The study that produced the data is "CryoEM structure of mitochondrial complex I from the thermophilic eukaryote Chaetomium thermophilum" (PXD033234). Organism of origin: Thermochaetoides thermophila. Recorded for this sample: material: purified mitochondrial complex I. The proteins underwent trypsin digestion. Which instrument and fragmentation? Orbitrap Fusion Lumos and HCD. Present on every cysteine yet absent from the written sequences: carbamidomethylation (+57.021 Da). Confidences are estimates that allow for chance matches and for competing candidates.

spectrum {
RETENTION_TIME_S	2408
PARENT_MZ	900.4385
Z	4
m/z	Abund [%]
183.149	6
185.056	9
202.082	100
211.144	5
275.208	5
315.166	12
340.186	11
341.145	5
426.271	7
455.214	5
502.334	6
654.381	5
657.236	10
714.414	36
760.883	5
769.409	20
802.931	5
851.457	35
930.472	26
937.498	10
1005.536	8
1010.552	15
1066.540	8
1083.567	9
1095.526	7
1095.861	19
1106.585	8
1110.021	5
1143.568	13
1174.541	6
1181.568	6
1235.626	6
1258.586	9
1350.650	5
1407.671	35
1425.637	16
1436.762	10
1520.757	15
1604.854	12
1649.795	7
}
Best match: SNIPSIKVEDPAEDEDPLEIGDETYQPDQVKK (secure, 99%)
PTMs: none
Elemental formula: C155H244N38O60
Calculated monoisotopic mass: 3597.7210 Da
Error: +1.1 ppm
Intensity explained: 74%
Protein match: Putative rho-GTPase-activating protein (CTHT_0029220, G0S834)
Residues: 175-206
Measured neutral mass: 3597.725 Da
Stretches of unproven order: S1-N2, P4-D10, P11-A12, D14-D16, P17-L18, Y25-Q26, P27-D28, Q29-V30
Labelled peaks: 183.149 int(IP-CO), 185.056 b2-NH3, 202.082 b2, 211.144 int(IP), 275.208 y2, 315.166 b3, 340.186 int(PLE), 341.145 int(QPD), 426.271 int(PSIK), 455.214 int(EDPL), 502.334 y4, 654.381 int(PSIKVE), 657.236 int(PAEDED), 714.414 y6, 760.883 y13^2, 930.472 y16^2, 1005.536 y8, 1066.540 b10-NH3, 1083.567 b10, 1095.526 y29^3, 1095.861 y29^3 isotope, 1106.585 y9, 1110.021 y19^2, 1174.541 y20^2, 1235.626 y10, 1258.586 y22^2, 1350.650 y11, 1407.671 y12, 1520.757 y13, 1649.795 y14